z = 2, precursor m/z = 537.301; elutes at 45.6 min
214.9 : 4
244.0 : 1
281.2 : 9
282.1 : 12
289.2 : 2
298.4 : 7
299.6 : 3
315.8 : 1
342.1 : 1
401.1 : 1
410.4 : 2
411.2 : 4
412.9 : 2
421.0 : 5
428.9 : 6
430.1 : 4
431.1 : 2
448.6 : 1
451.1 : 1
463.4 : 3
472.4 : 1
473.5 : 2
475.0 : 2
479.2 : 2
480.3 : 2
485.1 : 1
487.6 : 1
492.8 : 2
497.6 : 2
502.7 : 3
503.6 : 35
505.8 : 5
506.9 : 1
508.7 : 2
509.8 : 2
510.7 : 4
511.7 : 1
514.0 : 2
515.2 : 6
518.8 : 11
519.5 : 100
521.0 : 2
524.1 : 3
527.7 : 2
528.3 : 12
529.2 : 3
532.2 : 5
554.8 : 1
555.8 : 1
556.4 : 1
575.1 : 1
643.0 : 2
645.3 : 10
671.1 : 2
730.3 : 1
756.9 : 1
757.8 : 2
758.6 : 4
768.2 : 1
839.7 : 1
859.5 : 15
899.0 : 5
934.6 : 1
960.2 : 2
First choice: ITTLLNENR
ID confidence: 99%
Matched intensity: 18% | Measured neutral mass: 1072.587 Da
Peak labels:
y2 289.2
b3-18 298.4
b4-18 411.2
y4-17 515.2
prec-18^2 528.3
y4 532.2
y5 645.3
y7 859.5

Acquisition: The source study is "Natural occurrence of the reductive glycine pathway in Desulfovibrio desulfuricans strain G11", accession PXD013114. The sample is from Desulfovibrio falkowii. Digestion of the proteins employed trypsin. The fragmentation method was CID, and the measurements were made on LTQ Orbitrap. Fragment masses are of low resolution, good to about 0.5 m/z.